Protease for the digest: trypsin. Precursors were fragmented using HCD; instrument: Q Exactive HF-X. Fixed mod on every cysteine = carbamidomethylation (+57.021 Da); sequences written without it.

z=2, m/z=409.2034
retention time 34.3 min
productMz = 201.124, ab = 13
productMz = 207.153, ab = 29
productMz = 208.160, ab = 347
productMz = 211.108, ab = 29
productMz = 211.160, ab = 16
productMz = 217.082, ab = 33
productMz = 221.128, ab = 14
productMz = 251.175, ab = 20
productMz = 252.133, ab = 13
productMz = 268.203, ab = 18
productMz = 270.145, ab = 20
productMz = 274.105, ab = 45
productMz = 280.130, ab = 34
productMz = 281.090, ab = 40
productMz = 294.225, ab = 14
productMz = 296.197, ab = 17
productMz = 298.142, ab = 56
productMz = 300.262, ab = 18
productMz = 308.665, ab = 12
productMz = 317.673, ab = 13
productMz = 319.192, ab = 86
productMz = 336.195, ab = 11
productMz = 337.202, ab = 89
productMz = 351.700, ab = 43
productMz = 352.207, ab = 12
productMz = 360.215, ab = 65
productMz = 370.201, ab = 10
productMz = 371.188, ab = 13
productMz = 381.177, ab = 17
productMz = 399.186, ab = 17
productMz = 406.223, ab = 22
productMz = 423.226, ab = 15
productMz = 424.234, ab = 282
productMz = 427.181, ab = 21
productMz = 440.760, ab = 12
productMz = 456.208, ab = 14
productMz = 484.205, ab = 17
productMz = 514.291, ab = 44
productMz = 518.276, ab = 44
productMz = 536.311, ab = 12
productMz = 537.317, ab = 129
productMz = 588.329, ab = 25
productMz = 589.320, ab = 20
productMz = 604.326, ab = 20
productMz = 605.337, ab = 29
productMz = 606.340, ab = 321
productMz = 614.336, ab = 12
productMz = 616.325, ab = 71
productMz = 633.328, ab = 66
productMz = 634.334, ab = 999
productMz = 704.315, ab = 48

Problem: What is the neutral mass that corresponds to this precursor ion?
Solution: 816.392 Da, the result of (m/z minus 1.00728) times 2.

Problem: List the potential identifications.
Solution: LS(+79.97)LSEGK(+4.03)
Reliability: confident
Could also be: n/a

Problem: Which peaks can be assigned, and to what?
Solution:
ion	m/z
y2	208.160
y6-H3PO4	606.340
y4	424.234
y5	537.317
y3	337.202
y3-H2O	319.192
precursor-H3PO4^2	360.215
y6	704.315
int. SEG	274.105
b2	281.090
int. SE	217.082
y4-H2O	406.223
b3-H3PO4	296.197
int. LS	201.124